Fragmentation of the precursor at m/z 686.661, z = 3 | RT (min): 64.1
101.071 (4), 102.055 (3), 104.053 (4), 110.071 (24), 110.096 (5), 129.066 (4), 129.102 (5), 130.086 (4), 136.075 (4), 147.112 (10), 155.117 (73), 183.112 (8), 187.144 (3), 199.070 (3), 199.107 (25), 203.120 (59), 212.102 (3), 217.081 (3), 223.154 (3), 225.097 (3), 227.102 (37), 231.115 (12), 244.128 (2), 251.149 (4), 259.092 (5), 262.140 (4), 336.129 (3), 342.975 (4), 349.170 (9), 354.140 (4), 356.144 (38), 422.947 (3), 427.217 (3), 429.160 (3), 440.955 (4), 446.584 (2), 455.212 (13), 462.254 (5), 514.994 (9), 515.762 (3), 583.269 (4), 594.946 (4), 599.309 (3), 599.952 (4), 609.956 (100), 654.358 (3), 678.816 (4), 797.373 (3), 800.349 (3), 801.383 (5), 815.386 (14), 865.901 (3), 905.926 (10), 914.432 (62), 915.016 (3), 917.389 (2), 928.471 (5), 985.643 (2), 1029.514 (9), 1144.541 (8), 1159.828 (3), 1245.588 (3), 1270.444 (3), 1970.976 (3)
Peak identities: 147.112 y1 +K, 262.140 y2 +D, 349.170 y3 +S, 462.254 y4 +L, 599.309 y5 +H, 815.386 y7 +ES, 928.471 y8 +I, 1029.514 y9 +T, 1144.541 y10 +D, 1245.588 y11 +T, 801.383 y14^2 +EVQ, 865.901 y15^2 +E, 609.956 y16^3 +P, 231.115 b2 +VM, 914.432 b8, 129.102 y1-18, 130.086 y1-17, 244.128 y2-18, 797.373 y7-18, 678.816 y12-17^2, 905.926 y16-17^2, 203.120 a2, 336.129 ESH-18 internal, 354.140 ESH internal, 356.144 PEE internal, 455.212 PEEV internal, 583.269 PEEVQ internal, 101.071 Imm-Q, 102.055 Imm-E, 104.053 Imm-M, 110.071 Imm-H
Likeliest peptide: VMPEEVQTDTIESHLSDK - 99%
Modifications: none | Chemical formula: C86H140N22O34S | Calculated monoisotopic mass: 2056.9623 Da | Matched intensity: 64% | Neutral mass: 2056.961 Da

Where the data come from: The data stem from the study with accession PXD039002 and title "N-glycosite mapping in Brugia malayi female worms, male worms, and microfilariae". The sample originates from Brugia malayi. Sample details: material: whole worms; time: adult female; treatment: PNGase F deglycosylation in 18O water; extract: total tryptic peptides (no enrichment). Peptides were produced with trypsin as the protease. Mass spectrometer: Q Exactive. Fragmentation method: HCD.